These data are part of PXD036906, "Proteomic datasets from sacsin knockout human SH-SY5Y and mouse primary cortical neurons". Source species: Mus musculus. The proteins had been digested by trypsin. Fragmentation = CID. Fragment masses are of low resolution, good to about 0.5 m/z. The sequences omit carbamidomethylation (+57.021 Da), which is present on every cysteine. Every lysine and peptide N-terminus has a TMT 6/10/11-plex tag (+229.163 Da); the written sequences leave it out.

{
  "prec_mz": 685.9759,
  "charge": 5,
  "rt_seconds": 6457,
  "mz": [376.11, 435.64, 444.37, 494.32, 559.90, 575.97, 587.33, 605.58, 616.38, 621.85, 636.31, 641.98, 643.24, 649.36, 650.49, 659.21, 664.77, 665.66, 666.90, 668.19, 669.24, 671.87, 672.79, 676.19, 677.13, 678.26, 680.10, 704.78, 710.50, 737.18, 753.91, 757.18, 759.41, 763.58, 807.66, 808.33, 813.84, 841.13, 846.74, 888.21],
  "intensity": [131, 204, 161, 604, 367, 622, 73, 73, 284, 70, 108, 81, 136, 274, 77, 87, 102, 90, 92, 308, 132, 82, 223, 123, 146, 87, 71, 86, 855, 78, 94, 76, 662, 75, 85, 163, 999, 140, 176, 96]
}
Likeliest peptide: DVPFSIVYFPLFANLNQLGRPSSEEK
Match confidence: good, 90%
Next best: none
Share of listed intensity explained: 51%
Bonds covered: 7 of 25
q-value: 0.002
Precursor neutral mass: 3424.843 Da
Identified fragments: 376.11: y1, 808.33: y5, 559.90: y8++, 737.18: y11++, 710.50: y17+++, 759.41: y18+++, 813.84: y19+++, 494.32: b7++, 757.18: b5-H2O, 616.38: y9++ or y3-H2O, 888.21: b6 or y6-NH3